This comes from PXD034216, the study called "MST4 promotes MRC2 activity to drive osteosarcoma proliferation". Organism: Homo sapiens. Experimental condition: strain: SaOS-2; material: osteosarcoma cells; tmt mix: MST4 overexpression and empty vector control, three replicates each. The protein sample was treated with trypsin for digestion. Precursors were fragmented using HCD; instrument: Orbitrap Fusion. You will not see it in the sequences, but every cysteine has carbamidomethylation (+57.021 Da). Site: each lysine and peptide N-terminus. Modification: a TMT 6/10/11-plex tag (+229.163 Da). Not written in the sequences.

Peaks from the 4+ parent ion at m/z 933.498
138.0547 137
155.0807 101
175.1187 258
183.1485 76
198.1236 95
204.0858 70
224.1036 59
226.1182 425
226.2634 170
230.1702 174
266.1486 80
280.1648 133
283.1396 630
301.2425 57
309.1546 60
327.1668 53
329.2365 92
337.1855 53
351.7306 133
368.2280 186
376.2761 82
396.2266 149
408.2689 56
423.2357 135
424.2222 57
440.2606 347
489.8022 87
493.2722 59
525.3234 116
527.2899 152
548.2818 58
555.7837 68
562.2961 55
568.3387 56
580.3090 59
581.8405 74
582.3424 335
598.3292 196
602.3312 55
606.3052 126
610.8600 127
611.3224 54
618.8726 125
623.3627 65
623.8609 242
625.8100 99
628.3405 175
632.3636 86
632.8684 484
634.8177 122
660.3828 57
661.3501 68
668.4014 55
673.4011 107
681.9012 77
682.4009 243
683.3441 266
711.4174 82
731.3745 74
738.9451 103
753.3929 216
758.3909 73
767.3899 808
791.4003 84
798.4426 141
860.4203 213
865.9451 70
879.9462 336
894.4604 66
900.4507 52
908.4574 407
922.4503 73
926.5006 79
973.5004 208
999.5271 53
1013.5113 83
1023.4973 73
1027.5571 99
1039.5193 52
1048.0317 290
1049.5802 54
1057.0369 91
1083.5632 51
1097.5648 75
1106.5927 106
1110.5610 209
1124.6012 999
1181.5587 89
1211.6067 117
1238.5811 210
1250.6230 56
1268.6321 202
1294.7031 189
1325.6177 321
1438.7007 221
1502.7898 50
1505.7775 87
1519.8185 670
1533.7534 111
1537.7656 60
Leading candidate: VSGEEELHTGPPAPQGPLSVPQGLPTQSLASPPAR (99%)
Mods: only the fixed ones | Chemical formula: C161[13C]4H265N44[15N]O53 | Explained intensity: 61% | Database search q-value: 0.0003 | Stretches of unproven order: S2-E4, P12-A13, P14-Q15, P17-L18, P21-Q22, G23-L24, P32-A34
What each peak is: 155.08 int GP, 175.12 y1, 198.12 int PQ-CO, 226.12 int PQ, 230.17 whole tag, 266.15 int PPA, 283.14 int PQG, 301.24 a1, 309.15 int PTQ-H2O, 327.17 int PTQ, 329.24 b1, 423.24 y4-NH3, 440.26 y4, 493.27 int PQGPL, 527.29 y5, 548.28 int PPAPQG, 555.78 b8++, 580.31 int PQGPLS, 598.33 y6, 602.33 b4, 606.31 b9++, 625.81 b10-H2O++, 634.82 b10++, 683.34 b11++, 711.42 y7, 731.37 b5, 758.39 b13-H2O++, 767.39 b13++, 798.44 y8, 860.42 b6, 879.95 b15++, 908.46 b16++, 926.50 y9, 973.50 b7, 1013.51 b18++, 1027.56 y10, 1048.03 b19-H2O++, 1057.04 b19++, 1097.56 b20-H2O++, 1110.56 b8, 1124.60 y11, 1211.61 b9, 1250.62 b10-H2O, 1268.63 b10, 1294.70 y13, 1502.79 y15-NH3, 1505.78 a13, 1519.82 y15, 1533.75 b13